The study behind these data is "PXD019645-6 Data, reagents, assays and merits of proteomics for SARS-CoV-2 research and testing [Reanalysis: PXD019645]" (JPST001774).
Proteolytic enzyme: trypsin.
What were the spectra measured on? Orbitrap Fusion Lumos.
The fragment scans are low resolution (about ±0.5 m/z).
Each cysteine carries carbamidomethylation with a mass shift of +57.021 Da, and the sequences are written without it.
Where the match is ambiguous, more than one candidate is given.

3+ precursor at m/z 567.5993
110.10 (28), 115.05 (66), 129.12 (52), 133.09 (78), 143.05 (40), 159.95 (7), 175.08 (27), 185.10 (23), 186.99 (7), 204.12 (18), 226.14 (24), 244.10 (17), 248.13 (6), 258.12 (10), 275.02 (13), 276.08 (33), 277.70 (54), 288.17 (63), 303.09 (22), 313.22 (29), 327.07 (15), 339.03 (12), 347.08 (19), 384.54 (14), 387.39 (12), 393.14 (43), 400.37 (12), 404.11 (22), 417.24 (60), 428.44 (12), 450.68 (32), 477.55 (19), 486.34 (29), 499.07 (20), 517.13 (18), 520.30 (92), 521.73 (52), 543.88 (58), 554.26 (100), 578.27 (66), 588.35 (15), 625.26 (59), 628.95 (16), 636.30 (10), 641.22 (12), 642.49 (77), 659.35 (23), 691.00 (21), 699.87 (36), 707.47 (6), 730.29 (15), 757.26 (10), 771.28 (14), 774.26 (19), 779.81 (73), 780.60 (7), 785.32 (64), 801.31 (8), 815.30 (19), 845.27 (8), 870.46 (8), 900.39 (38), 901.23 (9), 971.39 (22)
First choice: AACDKLAADCAHELR (very high)
Modifications: only the fixed ones; Monoisotopic mass: 1699.7770 Da; Error: -0.6 ppm; Share of listed intensity explained: 71%; Backbone bonds with an ion: 14 of 14; Neutral mass: 1699.776 Da
What each peak is:
m/z 175.08: y1
m/z 288.17: y2
m/z 417.24: y3
m/z 554.26: y4
m/z 277.70: y4(2+)
m/z 625.26: y5
m/z 313.22: y5(2+)
m/z 785.32: y6
m/z 393.14: y6(2+)
m/z 900.39: y7
m/z 450.68: y7(2+)
m/z 971.39: y8
m/z 486.34: y8(2+)
m/z 521.73: y9(2+)
m/z 578.27: y10(2+)
m/z 642.49: y11(2+)
m/z 699.87: y12(2+)
m/z 779.81: y13(2+)
m/z 520.30: y13(3+)
m/z 815.30: y14(2+)
m/z 543.88: y14(3+)
m/z 143.05: b2
m/z 303.09: b3
m/z 659.35: b6
m/z 730.29: b7
m/z 801.31: b8
m/z 707.47: b13(2+)
m/z 691.00: y12-H2O(2+)
m/z 641.22: b6-H2O
m/z 115.05: a2
m/z 275.02: a3
m/z 110.10: H immonium
m/z 901.23: y7 13C